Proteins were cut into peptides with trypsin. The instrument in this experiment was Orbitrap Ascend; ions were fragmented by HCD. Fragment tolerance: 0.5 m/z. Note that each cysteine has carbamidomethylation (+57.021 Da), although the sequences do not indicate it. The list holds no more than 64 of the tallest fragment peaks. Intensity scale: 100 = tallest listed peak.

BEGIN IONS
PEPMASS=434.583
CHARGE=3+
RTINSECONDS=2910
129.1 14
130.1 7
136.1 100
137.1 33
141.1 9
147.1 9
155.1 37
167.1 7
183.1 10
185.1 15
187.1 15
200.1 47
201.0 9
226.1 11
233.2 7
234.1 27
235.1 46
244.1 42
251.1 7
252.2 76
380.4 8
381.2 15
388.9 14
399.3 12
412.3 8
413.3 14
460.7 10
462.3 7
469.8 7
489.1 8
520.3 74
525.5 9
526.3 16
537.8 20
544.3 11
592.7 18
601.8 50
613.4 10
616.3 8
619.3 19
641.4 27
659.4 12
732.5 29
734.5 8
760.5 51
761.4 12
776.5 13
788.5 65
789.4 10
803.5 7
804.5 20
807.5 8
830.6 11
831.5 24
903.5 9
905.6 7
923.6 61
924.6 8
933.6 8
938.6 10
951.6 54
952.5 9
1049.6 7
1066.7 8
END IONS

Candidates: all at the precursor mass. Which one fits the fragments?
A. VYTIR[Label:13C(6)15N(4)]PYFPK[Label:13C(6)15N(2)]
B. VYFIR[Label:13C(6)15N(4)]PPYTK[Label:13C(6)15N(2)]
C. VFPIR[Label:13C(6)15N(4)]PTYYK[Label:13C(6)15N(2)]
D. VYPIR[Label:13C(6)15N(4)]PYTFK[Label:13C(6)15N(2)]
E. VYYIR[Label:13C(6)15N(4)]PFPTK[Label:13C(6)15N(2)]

Answer: A, VYTIR[Label:13C(6)15N(4)]PYFPK[Label:13C(6)15N(2)]. Matches among the b and y ions: 12 for A, 4 for B, 2 for C, 3 for D and 4 for E.

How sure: very high, 99%
Explained peaks: immonium Y at 136.1, y1 at 155.1, y3++ at 200.1, y2-H2O at 234.1, a2 at 235.1, y2 at 252.2, y3-H2O at 381.2, y3 at 399.3, y6++ at 413.3, y7++ at 469.8, y8++ at 520.3, y4-H2O at 544.3, y9++ at 601.8, y5 at 659.4, b7 at 903.5, y7 at 938.6